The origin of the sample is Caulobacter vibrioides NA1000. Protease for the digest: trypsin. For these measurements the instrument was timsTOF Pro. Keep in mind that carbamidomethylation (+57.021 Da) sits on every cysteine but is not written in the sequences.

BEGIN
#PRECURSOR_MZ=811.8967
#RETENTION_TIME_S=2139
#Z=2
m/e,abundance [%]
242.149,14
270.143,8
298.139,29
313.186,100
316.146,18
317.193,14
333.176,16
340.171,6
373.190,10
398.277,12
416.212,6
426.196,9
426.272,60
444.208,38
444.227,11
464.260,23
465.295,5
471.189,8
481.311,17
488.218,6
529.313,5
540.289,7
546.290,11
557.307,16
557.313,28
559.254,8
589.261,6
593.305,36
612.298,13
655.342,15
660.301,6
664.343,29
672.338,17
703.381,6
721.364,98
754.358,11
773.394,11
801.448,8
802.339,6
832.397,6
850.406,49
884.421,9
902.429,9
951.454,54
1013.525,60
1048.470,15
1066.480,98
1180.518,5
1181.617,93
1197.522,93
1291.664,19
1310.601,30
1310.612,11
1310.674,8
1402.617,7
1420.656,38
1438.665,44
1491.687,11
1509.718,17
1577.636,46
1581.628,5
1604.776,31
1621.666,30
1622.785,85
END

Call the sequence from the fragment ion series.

The uncharged mass of the precursor at m/z 811.8967 (2+) is 1621.779 Da.

In the y series, reading runs from the C-terminus and begins at water plus a proton (19.018):
y? 317.193: +298.175 = unidentified residues
y? 464.260: +147.067 = F
y? 593.305: +129.045 = E
y? 664.343: +71.038 = A
y? 721.364: +57.021 = G
y? 850.406: +129.042 = E
y? 951.454: +101.048 = T
y? 1066.480: +115.026 = D
y? 1197.522: +131.042 = M
y? 1310.601: +113.079 = L/I
y? 1438.665: +128.064 = Q
Last y -> MH+ (whole peptide): 184.12 = a gap that could be A + L/I

b ladder from the N-terminus, baseline proton = 1.007:
b? 313.186: +312.179 = unidentified residues
b? 426.272: +113.086 = L/I
b? 557.313: +131.041 = M
b? 672.338: +115.025 = D
b? 773.394: +101.056 = T
b? 902.429: +129.035 = E

Together the steps give [184.12]QLMDTEGAEF[298.175], with each open stretch written as its mass. Leu and Ile weigh the same, so both are written L.

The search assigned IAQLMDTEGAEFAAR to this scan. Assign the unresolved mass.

The gap of 184.12 is IA, calculated 184.121.
The gap of 298.175 is AAR, calculated 298.175.
Its calculated mass is 1621.777 Da, and the precursor gives 1621.779.

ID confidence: high
Explained peaks: 313.186 b(3), 721.364 y(7), 1066.480 y(10), 1197.522 y(11), 1622.785 precursor, 426.272 b(4), 951.454 y(9), 850.406 y(8), 1438.665 y(13), 1420.656 y(13)-H2O, 593.305 y(5), 1310.601 y(12), 664.343 y(6), 557.313 b(5), 464.260 y(4), 672.338 b(6), 1048.470 y(10)-H2O, 242.149 internal-QL, 317.193 y(3), 398.277 a(4), 444.227 internal-AQLM, 1491.687 y(14)-H2O, 773.394 b(7), 373.190 internal-QLM, 884.421 b(8)-H2O, 902.429 b(8), 540.289 b(5)-NH3, 488.218 internal-QLMD, 832.397 y(8)-H2O